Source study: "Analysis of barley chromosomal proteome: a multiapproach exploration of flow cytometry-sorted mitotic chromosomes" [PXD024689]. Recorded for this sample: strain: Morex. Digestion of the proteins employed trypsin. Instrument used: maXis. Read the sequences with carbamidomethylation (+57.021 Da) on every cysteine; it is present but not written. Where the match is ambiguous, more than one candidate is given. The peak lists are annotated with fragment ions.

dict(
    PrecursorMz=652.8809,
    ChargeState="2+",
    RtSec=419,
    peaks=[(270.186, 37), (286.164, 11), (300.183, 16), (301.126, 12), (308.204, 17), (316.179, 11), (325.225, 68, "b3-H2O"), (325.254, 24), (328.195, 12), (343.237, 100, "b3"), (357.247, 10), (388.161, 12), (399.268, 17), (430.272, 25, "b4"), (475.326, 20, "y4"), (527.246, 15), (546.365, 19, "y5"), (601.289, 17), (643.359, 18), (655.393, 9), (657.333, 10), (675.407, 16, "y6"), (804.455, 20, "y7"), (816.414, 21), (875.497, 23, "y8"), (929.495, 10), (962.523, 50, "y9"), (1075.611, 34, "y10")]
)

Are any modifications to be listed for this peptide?
No, there is none to report.

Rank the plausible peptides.
* TKLSAEEASKIK | 99%

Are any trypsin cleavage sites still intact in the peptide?
2, C-terminal to K2 and K10.

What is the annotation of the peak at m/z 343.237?
m/z 343.237 represents b3, namely the first 3 residues (TKL), charge 1+.

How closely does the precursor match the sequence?
m/z calculated: 652.8746. Resulting error: +9.6 ppm.